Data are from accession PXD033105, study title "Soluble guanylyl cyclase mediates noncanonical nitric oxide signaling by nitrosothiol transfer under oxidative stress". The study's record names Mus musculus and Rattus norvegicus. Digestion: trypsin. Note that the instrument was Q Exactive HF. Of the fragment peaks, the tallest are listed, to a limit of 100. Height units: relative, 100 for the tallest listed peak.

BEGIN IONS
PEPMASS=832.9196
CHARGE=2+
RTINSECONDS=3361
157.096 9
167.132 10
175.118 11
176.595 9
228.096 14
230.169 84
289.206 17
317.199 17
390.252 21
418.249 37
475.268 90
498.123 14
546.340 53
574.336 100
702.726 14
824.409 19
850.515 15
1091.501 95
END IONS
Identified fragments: 175.12 [y(1)+]; 1091.50 [y(12)+]; 317.20 [b(1)+]; 418.25 [b(2)+]; 475.27 [b(3)+]; 574.34 [b(4)+]; 289.21 [a(1)+]; 390.25 [a(2)+]; 546.34 [a(4)+]; 824.41 [precursor-NH3++]; 157.10 [int. GV]; 230.17 [intact tag]
Putative peptide: [TMT6plex]-STGVPSGSSAATGSNR - strong
Matched intensity: 88%
Bond coverage: 5 of 15
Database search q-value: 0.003
Stretches of unproven order: P5-N15